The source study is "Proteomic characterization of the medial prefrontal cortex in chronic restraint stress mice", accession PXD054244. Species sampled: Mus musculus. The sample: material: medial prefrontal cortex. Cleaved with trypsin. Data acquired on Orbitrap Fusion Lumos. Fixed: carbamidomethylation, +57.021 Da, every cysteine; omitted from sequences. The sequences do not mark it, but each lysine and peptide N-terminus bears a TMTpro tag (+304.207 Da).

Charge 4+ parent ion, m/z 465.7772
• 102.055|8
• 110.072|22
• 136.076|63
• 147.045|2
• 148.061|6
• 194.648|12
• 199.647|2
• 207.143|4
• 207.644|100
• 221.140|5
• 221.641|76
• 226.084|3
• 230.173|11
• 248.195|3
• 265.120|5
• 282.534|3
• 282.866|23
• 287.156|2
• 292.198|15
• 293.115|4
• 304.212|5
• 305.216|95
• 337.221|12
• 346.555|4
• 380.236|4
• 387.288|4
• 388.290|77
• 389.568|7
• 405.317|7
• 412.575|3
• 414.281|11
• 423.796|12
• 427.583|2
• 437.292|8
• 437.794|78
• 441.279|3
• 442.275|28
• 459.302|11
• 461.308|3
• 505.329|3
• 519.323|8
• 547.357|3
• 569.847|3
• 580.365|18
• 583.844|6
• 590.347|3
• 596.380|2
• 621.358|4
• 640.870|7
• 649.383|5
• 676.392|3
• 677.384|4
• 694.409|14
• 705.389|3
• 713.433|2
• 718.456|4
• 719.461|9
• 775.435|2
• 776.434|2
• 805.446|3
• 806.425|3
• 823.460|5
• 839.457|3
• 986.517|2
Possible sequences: {"HKYENKE": "confident"}
Modified residues: only the fixed ones | Precursor mass error: +4.0 ppm | Explained intensity: 59% | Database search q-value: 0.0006 | From protein: Cytochrome b-c1 complex subunit 9 (Uqcr10, Q8R1I1) | Residues: 58-64 | Protein's organism: Mus musculus | Observed mass: 1859.080 Da | Order not shown by the fragments: none
Identified fragments: y1+ at 148.061 | y2+ at 580.365 | y3+ at 694.409 | y4+ at 823.460 | y5+ at 986.517 | b1+ at 442.275 | b1++ at 221.641 | b2++ at 437.794 | b2+++ at 292.198 | b3++ at 519.323 | b3+++ at 346.555 | b4++ at 583.844 | b4+++ at 389.568 | b5++ at 640.870 | b5+++ at 427.583 | y3-H2O+ at 676.392 | y3-NH3+ at 677.384 | y4-H2O+ at 805.446 | y4-NH3+ at 806.425 | a1+ at 414.281 | internal YE-CO at 265.120 | internal YE at 293.115 | internal NK at 547.357 | internal KY at 596.380 | internal KYEN at 839.457 | Imm-E at 102.055 | Imm-H at 110.072 | Imm-Y at 136.076 | cleaved tag at 305.216